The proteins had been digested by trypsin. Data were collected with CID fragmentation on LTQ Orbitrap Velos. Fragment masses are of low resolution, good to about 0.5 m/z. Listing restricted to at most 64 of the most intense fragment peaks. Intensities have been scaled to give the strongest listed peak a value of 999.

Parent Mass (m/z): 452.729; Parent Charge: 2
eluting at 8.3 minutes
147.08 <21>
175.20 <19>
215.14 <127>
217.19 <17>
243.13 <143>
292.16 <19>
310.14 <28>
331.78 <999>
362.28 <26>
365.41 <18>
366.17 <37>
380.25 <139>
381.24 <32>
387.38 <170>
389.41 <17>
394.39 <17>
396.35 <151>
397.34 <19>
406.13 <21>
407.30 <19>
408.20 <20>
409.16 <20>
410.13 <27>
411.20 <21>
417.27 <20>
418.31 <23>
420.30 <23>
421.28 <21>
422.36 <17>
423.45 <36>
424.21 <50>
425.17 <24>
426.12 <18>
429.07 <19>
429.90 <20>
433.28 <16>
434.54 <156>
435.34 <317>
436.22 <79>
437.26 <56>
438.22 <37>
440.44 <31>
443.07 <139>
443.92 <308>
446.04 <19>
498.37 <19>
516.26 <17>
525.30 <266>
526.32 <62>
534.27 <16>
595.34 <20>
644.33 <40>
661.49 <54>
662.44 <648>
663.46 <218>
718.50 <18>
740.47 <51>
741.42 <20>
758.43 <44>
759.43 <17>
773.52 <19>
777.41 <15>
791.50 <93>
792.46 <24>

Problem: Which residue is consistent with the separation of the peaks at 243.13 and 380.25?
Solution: The peaks are 137.12 apart, matching histidine (H) with residue mass 137.06.

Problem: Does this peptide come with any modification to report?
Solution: The answer is no.

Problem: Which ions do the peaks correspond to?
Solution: y1 147.08, a2 215.14, b2 243.13, y2 310.14, y6(2+) 331.78, b3-H2O 362.28, b3 380.25, b3 iso1 381.24, y7-H2O(2+) 387.38, y7(2+) 396.35, prec-H2O(2+) 443.92, y5 525.30, y5 iso1 526.32, y6-H2O 644.33, y6 662.44, y6 iso1 663.46, b7-H2O 740.47, b7-H2O iso1 741.42, b7 758.43, b7 iso1 759.43, y7 791.50, y7 iso1 792.46

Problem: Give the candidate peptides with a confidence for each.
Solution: IEHAGSYK
P(correct): 0.99
Also possible: none close

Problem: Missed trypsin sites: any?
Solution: No site was missed.

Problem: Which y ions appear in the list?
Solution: y1, y2, y5, y6 and y7.

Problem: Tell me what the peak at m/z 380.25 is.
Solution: Peak at m/z 380.25, assigned b3: the first 3 residues (IEH), charge 1+.